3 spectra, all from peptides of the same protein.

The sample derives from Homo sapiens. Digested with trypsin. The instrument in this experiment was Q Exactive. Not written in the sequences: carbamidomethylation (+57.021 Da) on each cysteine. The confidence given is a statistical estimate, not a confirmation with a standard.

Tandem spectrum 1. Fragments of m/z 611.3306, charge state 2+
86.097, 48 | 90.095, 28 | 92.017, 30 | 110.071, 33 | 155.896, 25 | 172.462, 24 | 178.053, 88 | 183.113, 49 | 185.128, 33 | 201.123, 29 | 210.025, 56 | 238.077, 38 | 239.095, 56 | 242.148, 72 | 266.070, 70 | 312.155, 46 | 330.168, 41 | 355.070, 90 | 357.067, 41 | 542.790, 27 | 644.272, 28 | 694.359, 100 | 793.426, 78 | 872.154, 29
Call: LSEVVGSGK[Label:13C(6)15N(2)]DGR[Label:13C(6)15N(4)] - high, 99%
Ion assignments: y1 +R[Label:13C(6)15N(4)] 185.128 | y2 +G 242.148 | y7 694.359 | y8 +V 793.426 | b2 +LS 201.123 | b3 +E 330.168 | b2-H2O 183.113 | b3-H2O 312.155 | imm L/I 86.097

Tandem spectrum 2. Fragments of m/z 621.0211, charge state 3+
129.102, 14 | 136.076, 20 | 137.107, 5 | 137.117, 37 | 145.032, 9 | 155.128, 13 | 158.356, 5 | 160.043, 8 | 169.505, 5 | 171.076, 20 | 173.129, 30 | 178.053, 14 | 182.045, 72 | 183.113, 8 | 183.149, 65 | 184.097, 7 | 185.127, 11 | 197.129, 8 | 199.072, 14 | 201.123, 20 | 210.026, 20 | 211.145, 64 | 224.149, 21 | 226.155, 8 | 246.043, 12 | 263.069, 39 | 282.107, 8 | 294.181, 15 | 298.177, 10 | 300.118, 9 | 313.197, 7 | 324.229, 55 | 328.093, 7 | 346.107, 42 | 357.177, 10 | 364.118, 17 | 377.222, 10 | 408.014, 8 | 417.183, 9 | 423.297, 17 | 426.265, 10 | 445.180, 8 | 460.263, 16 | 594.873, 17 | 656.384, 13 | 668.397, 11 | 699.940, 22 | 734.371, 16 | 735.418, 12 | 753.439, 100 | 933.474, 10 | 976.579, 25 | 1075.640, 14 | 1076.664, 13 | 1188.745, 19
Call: DM[Oxidation]TVPILVSK[Label:13C(6)15N(2)]PPVFTGK[Label:13C(6)15N(2)] - high, 99%
Ion assignments: y1 +K[Label:13C(6)15N(2)] 155.128 | y3 +TG 313.197 | y4 +F 460.263 | y6 +PV 656.384 | y7 +P 753.439 | y7²⁺ 377.222 | y9 +SK[Label:13C(6)15N(2)] 976.579 | y10 +V 1075.640 | y11 +L 1188.745 | y11²⁺ 594.873 | y13²⁺ +PI 699.940 | b2 +DM[Oxidation] 263.069 | b3 +T 364.118 | y1-H2O 137.117 | y7-H2O 735.418 | b2-CH4SO 199.072 | b3-CH4SO 300.118 | b3-H2O 346.107 | b4-H2O 445.180 | internal PPV 294.181 | internal TVP 298.177 | internal PIL 324.229 | internal VPIL 423.297

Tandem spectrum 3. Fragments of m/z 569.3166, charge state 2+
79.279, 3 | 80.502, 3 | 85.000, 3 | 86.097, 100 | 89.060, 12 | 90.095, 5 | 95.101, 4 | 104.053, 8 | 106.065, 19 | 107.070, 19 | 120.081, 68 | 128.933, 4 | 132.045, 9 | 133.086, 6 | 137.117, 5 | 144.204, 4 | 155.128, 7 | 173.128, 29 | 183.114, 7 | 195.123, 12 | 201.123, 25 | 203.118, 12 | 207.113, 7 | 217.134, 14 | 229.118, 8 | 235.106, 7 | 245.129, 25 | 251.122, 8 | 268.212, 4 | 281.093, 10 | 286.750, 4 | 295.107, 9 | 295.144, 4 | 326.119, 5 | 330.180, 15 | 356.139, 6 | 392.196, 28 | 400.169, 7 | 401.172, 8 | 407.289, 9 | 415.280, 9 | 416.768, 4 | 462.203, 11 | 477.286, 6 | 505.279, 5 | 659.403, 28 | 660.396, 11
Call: LSFMPFFLK[Label:13C(6)15N(2)] - high, 99%
Ion assignments: y1 +K[Label:13C(6)15N(2)] 155.128 | y2 +L 268.212 | y3 +F 415.280 | y5 +PF 659.403 | b2 +LS 201.123 | y1-H2O 137.117 | b2-H2O 183.114 | b3-H2O 330.180 | a2 173.128 | internal PF-CO 217.134 | internal PF 245.129 | internal FF 295.144 | internal PFF 392.196 | imm L/I 86.097 | imm M 104.053 | imm F 120.081

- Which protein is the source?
  Lipoamide acyltransferase component of branched-chain alpha-keto acid dehydrogenase complex, mitochondrial (DBT, P11182).

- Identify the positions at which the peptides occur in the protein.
  LSEVVGSGKDGR (188-199), DMTVPILVSKPPVFTGK (234-250), LSFMPFFLK (305-313).

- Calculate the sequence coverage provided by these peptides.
  They account for 38 of the protein's 482 residues (8%).